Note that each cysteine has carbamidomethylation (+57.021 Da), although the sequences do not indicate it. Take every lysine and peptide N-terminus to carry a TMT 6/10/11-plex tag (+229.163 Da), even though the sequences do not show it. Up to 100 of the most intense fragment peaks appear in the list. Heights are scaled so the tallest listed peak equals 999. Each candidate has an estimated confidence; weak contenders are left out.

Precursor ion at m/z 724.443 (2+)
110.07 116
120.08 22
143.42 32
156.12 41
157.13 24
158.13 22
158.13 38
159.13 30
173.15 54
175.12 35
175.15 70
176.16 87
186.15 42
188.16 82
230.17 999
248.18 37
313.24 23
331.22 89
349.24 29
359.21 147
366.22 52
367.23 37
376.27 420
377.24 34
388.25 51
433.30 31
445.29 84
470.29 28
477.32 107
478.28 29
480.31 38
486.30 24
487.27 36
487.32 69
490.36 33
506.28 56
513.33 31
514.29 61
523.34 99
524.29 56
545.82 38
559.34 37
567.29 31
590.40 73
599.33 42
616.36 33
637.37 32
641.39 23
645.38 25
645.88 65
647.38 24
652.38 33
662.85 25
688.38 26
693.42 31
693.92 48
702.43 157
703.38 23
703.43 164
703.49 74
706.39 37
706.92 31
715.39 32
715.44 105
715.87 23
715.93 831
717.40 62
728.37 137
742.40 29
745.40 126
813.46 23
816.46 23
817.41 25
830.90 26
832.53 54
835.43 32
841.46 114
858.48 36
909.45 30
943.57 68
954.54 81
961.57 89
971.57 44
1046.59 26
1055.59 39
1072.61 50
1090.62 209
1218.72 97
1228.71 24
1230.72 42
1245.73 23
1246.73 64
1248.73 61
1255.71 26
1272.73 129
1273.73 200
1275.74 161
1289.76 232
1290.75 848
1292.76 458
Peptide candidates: {"TREEIITK": "confident"}
PTMs: only the fixed ones
Formula: C58[13C]8H116N14[15N]2O19
Bonds covered: 7 of 7
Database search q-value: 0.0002
Stretches of unproven order: none
Peak assignments: y1+ at 376.27, y2+ at 477.32, y3+ at 590.40, y4+ at 703.49, y5+ at 832.53, y6+ at 961.57, y7++ at 559.34, b1+ at 331.22, b2+ at 487.32, b3+ at 616.36, b4+ at 745.40, b5+ at 858.48, b6+ at 971.57, b7+ at 1072.61, b2-NH3+ at 470.29, b3-NH3+ at 599.33, b4-NH3+ at 728.37, b5-NH3+ at 841.46, b6-NH3+ at 954.54, b7-NH3+ at 1055.59, a4+ at 717.40, a6+ at 943.57, precursor-H2O++ at 715.44, precursor-NH3++ at 715.93, cleaved tag at 230.17

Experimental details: Protease: trypsin. Fragmentation mode: HCD.